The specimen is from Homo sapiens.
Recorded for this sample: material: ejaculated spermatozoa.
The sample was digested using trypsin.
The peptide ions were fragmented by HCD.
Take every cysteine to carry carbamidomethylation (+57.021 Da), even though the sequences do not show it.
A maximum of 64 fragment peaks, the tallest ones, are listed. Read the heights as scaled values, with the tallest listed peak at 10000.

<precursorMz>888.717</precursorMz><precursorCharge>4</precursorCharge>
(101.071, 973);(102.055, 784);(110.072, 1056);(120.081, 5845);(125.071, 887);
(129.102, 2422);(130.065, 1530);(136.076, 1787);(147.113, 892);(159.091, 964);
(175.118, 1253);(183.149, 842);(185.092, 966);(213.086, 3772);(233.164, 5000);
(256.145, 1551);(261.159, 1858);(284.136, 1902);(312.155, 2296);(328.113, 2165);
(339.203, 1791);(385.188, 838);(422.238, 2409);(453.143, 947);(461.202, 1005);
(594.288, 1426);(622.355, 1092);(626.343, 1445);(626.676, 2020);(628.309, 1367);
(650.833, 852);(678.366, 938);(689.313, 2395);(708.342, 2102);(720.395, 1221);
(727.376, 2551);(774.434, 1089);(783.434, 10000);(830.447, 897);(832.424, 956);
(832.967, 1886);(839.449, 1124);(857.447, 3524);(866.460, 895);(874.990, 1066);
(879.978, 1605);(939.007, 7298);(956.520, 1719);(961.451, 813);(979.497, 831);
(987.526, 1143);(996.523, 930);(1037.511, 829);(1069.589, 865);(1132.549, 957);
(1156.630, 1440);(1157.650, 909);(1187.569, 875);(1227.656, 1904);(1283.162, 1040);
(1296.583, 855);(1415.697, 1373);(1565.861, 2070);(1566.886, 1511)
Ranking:
1) FLPWTDKVPSFELDPDVPLQASLVHTTETIR (90%)
Formula: C164H251N39O49 | Calculated mass: 3550.8348 Da | Taxon: Homo sapiens | Residues the ladder does not order: F1-L2, P3-V8, P9-L13, P15-D16, P18-L19, H25-I30
Peak annotations: y_14^2 783.43, y_17^2 939.01, F immonium 120.08, a_2 233.16, internal-DP 213.09, y_7 857.45, internal-PWTDKV 727.38, internal-PSFELD 689.31, internal-PDV 312.16, internal-DPD 328.11, y_14 1565.86, y_17^3 iso1 626.68, y_11 1227.66, internal-PW 284.14, y_15^2 832.97, b_2 261.16, internal-PLQ 339.20, y_8 956.52, internal-PW-CO 256.15, y_17^3 626.34, y_10 1156.63, internal-PWTDK 628.31, y_1 175.12, b_8 987.53, y_14-H2O^2 774.43, H immonium 110.07, y_23^2 1283.16, internal-PSFE 461.20, Q immonium 101.07, internal-PS 185.09, W immonium 159.09, y_12^2 678.37, y_18^2 996.52, y_9 1069.59, b_11-H2O^2 650.83, internal-PWT 385.19, E immonium 102.06